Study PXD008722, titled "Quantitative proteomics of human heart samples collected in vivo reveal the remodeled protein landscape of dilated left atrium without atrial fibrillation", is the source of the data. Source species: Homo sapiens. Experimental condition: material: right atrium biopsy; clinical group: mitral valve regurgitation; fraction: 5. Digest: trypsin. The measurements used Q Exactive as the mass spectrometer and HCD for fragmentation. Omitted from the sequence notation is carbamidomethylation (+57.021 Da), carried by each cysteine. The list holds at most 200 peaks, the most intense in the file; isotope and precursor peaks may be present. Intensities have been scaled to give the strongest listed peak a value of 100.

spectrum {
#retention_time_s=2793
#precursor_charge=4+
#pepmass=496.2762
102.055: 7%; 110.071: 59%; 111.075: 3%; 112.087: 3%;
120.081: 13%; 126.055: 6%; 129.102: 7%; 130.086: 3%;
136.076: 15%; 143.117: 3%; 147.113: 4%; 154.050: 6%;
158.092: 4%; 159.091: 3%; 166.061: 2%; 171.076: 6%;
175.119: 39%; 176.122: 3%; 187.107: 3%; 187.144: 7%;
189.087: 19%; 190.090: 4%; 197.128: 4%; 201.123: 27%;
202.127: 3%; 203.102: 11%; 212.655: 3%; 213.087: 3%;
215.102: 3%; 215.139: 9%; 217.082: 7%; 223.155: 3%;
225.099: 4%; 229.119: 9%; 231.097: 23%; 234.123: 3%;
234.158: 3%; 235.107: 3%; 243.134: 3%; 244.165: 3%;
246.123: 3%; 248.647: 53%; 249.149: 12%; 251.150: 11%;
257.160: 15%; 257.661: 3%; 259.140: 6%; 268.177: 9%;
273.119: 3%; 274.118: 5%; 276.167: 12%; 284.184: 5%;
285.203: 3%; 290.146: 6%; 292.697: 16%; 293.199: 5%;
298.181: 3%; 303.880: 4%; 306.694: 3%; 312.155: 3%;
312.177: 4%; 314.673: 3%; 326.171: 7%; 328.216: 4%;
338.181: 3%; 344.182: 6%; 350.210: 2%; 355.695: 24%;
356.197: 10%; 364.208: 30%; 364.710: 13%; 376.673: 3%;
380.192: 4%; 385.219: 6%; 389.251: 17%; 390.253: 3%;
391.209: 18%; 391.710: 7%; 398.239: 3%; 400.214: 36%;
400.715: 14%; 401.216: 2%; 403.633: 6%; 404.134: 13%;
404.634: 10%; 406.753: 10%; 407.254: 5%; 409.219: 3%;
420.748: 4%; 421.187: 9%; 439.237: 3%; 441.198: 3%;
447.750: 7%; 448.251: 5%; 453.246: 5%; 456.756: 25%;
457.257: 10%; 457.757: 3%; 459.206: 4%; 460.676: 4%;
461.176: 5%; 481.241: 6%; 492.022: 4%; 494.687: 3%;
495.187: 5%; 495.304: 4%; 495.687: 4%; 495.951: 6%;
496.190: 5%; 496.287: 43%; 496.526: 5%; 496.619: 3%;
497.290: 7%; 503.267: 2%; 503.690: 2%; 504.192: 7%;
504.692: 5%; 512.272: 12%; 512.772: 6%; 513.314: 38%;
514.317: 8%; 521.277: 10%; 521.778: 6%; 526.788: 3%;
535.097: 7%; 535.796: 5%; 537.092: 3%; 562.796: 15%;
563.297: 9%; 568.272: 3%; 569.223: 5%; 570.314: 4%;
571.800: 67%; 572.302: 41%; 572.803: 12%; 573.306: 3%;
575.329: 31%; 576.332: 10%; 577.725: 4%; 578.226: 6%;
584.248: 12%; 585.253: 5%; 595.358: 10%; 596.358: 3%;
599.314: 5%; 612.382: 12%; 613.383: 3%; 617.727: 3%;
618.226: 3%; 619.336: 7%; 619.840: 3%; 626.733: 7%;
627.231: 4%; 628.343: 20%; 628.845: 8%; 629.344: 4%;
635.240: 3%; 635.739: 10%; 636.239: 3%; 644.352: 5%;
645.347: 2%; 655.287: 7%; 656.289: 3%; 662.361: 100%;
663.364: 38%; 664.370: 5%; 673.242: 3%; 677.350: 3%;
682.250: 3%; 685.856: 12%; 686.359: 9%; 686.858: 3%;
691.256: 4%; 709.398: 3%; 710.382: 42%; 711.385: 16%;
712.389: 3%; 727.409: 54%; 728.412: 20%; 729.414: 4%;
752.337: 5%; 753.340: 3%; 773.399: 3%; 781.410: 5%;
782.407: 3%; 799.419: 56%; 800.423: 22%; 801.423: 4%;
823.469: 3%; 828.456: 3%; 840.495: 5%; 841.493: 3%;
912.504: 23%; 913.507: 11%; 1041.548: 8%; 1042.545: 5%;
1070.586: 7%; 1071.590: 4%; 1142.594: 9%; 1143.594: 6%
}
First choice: KRLDVDITELHSWITR (confidence 0.99)
Molecular formula: C88H144N26O26 | Calculated monoisotopic mass: 1981.0745 Da | Mass error: +0.6 ppm | Cleavages seen: 13 of 15 | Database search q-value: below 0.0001 | Protein: Dystrophin (DMD, P11532) | Position in protein: 722-737 | Taxon: Homo sapiens | Precursor neutral mass: 1981.076 Da | Order not shown by the fragments: K1-R2, L3-D4
Peaks accounted for: [(662.361, "y(5)"), (571.800, "y(9)++"), (110.071, "H immonium"), (799.419, "y(6)"), (727.409, "b(6)"), (248.647, "b(4)-NH3++"), (710.382, "b(6)-NH3"), (572.302, "y(9)++ isotope"), (175.119, "y(1)"), (513.314, "b(4)"), (663.364, "y(5) isotope"), (400.214, "y(6)++"), (575.329, "y(4)"), (364.208, "b(6)++"), (201.123, "int LD-CO"), (456.756, "y(7)++"), (355.695, "b(6)-NH3++"), (231.097, "int TE"), (912.504, "y(7)"), (800.423, "y(6) isotope"), (628.343, "y(10)++"), (728.412, "b(6) isotope"), (391.209, "y(6)-H2O++"), (389.251, "y(3)"), (711.385, "b(6)-NH3 isotope"), (257.160, "b(4)++"), (562.796, "y(9)-H2O++"), (400.715, "y(6)++ isotope"), (364.710, "b(6)++ isotope"), (512.272, "y(8)-H2O++"), (572.803, "y(9)++ 2nd isotope"), (276.167, "y(2)"), (612.382, "b(5)"), (249.149, "b(4)-NH3++ isotope"), (685.856, "y(11)++"), (251.150, "int LH"), (913.507, "y(7) isotope"), (203.102, "int TE-CO"), (521.277, "y(8)++"), (457.257, "y(7)++ isotope"), (356.197, "b(6)-NH3++ isotope"), (576.332, "y(4) isotope"), (595.358, "b(5)-NH3"), (229.119, "int LD"), (1142.594, "y(9)"), (563.297, "y(9)-H2O++ isotope"), (686.359, "y(11)++ isotope"), (215.139, "int IT"), (268.177, "b(2)-NH3"), (1041.548, "y(8)"), (628.845, "y(10)++ isotope"), (514.317, "b(4) isotope"), (1070.586, "b(9)"), (447.750, "y(7)-H2O++"), (391.710, "y(6)-H2O++ isotope"), (187.144, "int IT-CO"), (326.171, "int ITE-H2O"), (619.336, "y(10)-H2O++"), (102.055, "E immonium"), (521.778, "y(8)++ isotope"), (481.241, "int TELH"), (512.772, "y(8)-H2O++ isotope"), (344.182, "int ITE"), (259.140, "y(2)-NH3"), (385.219, "int RLD"), (1143.594, "y(9) isotope"), (1042.545, "y(8) isotope"), (448.251, "y(7)-H2O++ isotope"), (781.410, "y(6)-H2O"), (664.370, "y(5) 2nd isotope"), (535.796, "b(9)++"), (840.495, "b(7)"), (274.118, "int SW"), (644.352, "y(5)-H2O"), (1071.590, "b(9) isotope"), (629.344, "y(10)++ 2nd isotope"), (197.128, "int IT-H2O"), (225.099, "int HS"), (801.423, "y(6) 2nd isotope"), (729.414, "b(6) 2nd isotope"), (459.206, "int DITE"), (158.092, "y(1)-NH3"), (380.192, "int ELH"), (420.748, "b(7)++"), (492.022, "prec-NH3++++"), (285.203, "b(2)"), (112.087, "R-NH3 immonium"), (176.122, "y(1) isotope"), (619.840, "y(10)-H2O++ isotope"), (187.107, "int DV-CO"), (111.075, "H immonium isotope"), (223.155, "int LH-CO"), (246.123, "int SW-CO"), (213.087, "int TE-H2O"), (613.383, "b(5) isotope"), (709.398, "b(6)-H2O"), (782.407, "y(6)-H2O isotope"), (159.091, "W immonium"), (257.661, "b(4)++ isotope"), (298.181, "b(5)-NH3++"), (526.788, "b(9)-H2O++"), (457.757, "y(7)++ 2nd isotope"), (243.134, "int EL"), (686.858, "y(11)++ 2nd isotope"), (712.389, "b(6)-NH3 2nd isotope"), (390.253, "y(3) isotope"), (596.358, "b(5)-NH3 isotope"), (215.102, "int DV"), (841.493, "b(7) isotope"), (823.469, "b(7)-NH3"), (573.306, "y(9)++ 3rd isotope"), (338.181, "int LHS"), (306.694, "b(5)++"), (202.127, "int LD-CO isotope"), (401.216, "int WIT")]